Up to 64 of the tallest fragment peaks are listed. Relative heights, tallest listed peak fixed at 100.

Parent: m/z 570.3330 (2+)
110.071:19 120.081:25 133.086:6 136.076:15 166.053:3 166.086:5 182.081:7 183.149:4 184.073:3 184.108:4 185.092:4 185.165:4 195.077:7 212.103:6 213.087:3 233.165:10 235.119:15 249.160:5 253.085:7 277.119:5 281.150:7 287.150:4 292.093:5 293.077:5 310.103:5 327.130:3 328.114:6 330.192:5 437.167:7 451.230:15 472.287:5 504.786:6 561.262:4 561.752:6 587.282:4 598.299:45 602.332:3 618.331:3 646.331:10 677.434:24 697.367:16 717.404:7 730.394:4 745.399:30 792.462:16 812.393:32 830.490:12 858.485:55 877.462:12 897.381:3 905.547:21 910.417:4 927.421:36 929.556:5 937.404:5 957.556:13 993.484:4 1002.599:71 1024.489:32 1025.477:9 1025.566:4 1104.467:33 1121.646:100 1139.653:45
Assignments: y5 (677.434), y6 +D (792.462), y7 +L (905.547), y8 +P (1002.599), b2 +HP (235.119), b8 2+ (504.786), b3-H2O (330.192), b7-H2O (877.462), precursor (1139.653), H immonium (110.071), Y immonium (136.076)
Top candidate: HPLDYRILL 0.99
Mass error: +1.4 ppm
Cleavages seen: 5 of 8
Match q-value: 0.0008
Protein match: Semaphorin-3C (SEMA3C, Q99985)
Location: 50-58
Observed mass: 1138.651 Da
Probably co-isolated: NPDDVFREF (2+, m/z 569.76): y1 (166.086), b2 (212.103), b3 (327.130), y3 (451.230), y4 (598.299), y5 (697.367), y6 (812.393), y7 (927.421)

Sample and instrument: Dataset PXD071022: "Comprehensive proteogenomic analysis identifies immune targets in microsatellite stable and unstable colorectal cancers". Origin (species): Homo sapiens. The samples were not digested with a protease. These spectra were measured on Orbitrap Ascend.